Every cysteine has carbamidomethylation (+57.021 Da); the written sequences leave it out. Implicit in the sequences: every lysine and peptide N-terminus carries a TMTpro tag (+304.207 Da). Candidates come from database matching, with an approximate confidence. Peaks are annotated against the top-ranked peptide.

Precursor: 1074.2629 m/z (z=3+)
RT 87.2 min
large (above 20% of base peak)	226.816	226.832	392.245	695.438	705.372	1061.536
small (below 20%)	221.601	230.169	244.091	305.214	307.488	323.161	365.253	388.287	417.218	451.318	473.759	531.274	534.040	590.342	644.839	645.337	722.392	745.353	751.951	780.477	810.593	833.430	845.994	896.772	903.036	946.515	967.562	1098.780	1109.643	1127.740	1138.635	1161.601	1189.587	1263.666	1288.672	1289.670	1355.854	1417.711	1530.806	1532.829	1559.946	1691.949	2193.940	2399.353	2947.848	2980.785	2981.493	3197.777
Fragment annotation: y1 +K 451.318, y3 +PF 695.438, y4 +K 1127.740, y6 +EV 1355.854, y7++ +F 751.951, y8 +G 1559.946, y8++ 780.477, y9++ +M 845.994, b1 +S 392.245, b3 +PT 590.342, b4 +D 705.372, b5 +Q 833.430, b6 +L 946.515, b7 +D 1061.536, b8 +Q 1189.587, b9 +V 1288.672, b10 +E 1417.711, b11 +L 1530.806, b17++ 1263.666, a8 1161.601, int DQ 244.091, whole tag 305.214, b9 iso1 1289.670
Suggested sequence: SPTDQLDQVELMGFEVKPFK
Confidence in the match: 0.99
Close rivals: -
Modifications: only the fixed ones
Elemental formula: C128[13C]21H237N27[15N]6O42S
Error: -0.1 ppm
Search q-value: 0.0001
Species: Bdellovibrio bacteriovorus
Neutral mass: 3219.767 Da

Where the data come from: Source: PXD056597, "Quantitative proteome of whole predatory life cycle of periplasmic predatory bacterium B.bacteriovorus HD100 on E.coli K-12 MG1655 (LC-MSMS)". organism=Bdellovibrio bacteriovorus HD100. Sample conditions: strain: HD100 and K-12 MG1655; material: cell pellet; genotype: wild type; medium: Ca/HEPES buffer. Protein cleavage by trypsin. Instrument used: Orbitrap Fusion Lumos.